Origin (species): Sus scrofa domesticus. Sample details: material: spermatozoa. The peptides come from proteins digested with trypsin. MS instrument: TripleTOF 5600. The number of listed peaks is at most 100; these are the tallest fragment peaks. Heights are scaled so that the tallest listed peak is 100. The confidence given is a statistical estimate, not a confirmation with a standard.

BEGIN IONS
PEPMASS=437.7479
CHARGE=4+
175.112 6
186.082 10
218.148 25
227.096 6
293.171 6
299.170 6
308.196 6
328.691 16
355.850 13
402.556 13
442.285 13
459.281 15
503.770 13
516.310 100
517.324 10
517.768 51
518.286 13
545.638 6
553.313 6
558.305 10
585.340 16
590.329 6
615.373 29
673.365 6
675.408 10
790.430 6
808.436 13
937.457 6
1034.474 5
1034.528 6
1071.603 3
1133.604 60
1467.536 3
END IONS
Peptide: GGVHLTKDPEVVGQLAK 0.90
Chemical formula: C77H130N22O24 | Calculated mass: 1746.9628 Da | Precursor error: -0.2 ppm | Explained intensity: 61% | Cleavages seen: 5 of 16 | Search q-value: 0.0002 | Observed mass: 1746.962 Da | Order not fixed by the main ion series: G1-D8, P9-E10, G13-L15, A16-K17
Fragment ions:
y2: 218.148
internal-GQL: 299.170
y6++: 308.196
y5: 516.310
b10++: 517.768
b11-H2O++: 558.305
y6: 615.373
b8-H2O: 790.430
b8: 808.436
b10: 1034.528
b11: 1133.604